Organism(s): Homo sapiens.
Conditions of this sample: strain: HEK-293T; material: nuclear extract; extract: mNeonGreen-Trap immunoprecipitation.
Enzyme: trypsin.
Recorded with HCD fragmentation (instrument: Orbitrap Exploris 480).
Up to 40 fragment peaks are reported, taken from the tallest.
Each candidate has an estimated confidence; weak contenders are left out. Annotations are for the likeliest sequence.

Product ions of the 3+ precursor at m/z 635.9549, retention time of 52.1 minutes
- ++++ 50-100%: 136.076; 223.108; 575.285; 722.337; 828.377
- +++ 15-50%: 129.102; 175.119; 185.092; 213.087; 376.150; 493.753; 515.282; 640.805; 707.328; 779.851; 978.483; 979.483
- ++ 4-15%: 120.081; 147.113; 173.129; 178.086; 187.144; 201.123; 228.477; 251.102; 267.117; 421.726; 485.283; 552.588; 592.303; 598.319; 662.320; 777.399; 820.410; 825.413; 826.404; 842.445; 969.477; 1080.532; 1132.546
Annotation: 136.076 [immonium Y], 175.119 [y1], 185.092 [int. SP], 213.087 [int. PD], 223.108 [a2], 251.102 [b2], 376.150 [int. YPD], 421.726 [y7^2+], 493.753 [y9^2+], 552.588 [y14^3+], 575.285 [y10^2+], 640.805 [y11^2+], 722.337 [y12^2+], 779.851 [y13^2+], 825.413 [y7-NH3], 828.377 [y14^2+], 842.445 [y7], 969.477 [y9-NH3]
Leading candidate: SYPDYMYGSPGELRDR
P(correct): 0.99
Monoisotopic mass: 1904.8363 Da
Mass error: +3.4 ppm
Protein: Homeobox protein Hox-C9 (HOXC9, P31274)
Organism: Homo sapiens
Likely interfering peptide: KGTDIM(ox)YTGTLDCWRK, charge 3, m/z 635.31; its peaks: 147.113 [y1], 515.282 [b5], 592.303 [y4], 662.320 [b6], 707.328 [y5], 820.410 [y6], 978.483 [y8]